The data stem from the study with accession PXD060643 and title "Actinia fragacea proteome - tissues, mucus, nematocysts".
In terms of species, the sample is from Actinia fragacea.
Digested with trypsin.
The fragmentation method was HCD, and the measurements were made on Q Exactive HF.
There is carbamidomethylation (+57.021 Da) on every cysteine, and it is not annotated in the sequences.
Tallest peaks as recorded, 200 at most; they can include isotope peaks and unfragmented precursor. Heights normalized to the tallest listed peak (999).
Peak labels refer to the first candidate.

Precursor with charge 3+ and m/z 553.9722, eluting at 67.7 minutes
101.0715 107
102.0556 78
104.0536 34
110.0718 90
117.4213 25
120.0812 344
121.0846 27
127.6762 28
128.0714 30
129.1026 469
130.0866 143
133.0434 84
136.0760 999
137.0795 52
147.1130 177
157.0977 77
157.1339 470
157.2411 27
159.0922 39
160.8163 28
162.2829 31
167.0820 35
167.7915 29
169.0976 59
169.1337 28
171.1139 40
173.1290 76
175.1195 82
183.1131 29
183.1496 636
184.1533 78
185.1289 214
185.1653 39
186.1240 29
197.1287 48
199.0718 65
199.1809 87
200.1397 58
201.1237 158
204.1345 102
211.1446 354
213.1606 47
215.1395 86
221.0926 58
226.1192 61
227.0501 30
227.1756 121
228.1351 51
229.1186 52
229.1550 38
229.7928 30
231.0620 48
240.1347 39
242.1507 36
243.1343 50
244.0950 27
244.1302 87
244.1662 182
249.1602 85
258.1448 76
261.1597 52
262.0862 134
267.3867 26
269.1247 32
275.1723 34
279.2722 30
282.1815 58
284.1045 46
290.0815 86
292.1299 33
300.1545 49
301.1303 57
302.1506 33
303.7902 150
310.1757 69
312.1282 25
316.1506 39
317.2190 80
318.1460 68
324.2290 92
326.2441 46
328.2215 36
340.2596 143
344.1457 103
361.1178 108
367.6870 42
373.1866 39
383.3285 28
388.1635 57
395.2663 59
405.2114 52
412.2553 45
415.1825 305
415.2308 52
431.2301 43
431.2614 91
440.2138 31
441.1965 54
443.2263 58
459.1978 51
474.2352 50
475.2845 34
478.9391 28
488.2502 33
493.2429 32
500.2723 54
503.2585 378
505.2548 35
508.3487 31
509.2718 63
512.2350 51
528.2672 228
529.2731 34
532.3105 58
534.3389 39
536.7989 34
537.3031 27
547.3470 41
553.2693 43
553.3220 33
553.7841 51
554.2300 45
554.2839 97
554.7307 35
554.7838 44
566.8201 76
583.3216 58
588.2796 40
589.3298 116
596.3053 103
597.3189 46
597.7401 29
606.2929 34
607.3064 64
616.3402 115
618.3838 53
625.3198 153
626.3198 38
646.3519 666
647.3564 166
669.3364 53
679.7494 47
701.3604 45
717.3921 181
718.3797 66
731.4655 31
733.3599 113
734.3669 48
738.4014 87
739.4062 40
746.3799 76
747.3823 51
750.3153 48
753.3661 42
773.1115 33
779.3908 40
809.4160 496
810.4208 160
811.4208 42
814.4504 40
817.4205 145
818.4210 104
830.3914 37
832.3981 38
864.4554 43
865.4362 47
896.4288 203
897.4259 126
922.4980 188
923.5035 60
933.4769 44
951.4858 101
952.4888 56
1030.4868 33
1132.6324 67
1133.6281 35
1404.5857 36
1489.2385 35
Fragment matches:
y1	147.1130
y2	204.1345
y3	317.2190
y4	431.2614
y5	532.3105
y6	589.3298
y7	646.3519
y8	809.4160
y8^2	405.2114
y9	922.4980
y11	1132.6324
y11^2	566.8201
b2	185.1289
b3	300.1545
b4	415.1825
b5	528.2672
b6	625.3198
b7	738.4014
y1-H2O	129.1026
y1-NH3	130.0866
y2-H2O	186.1240
y5-NH3^2	258.1448
b6-H2O	607.3064
a2	157.1339
a5	500.2723
IPI internal	324.2290
IDD internal	344.1457
DDIP internal	441.1965
Y immonium	136.0760
Y immonium 13C	137.0795
b5 13C	529.2731
b6 13C	626.3198
y7 13C	647.3564
b7 13C	739.4062
y8 13C	810.4208
y8 13C2	811.4208
y9 13C	923.5035
y11 13C	1133.6281
Matches:
- AIDDIPILYGGTNLGK (confident, 99%)
Molecular formula: C75H122N18O24
Mass error: +4.1 ppm
Cleavages seen: 14 of 15
Protein match: Uncharacterized protein LOC116307834 (LOC116307834, A0A6P8J886)
Position in protein: 2044-2059
Residues the ladder does not order: A1-I2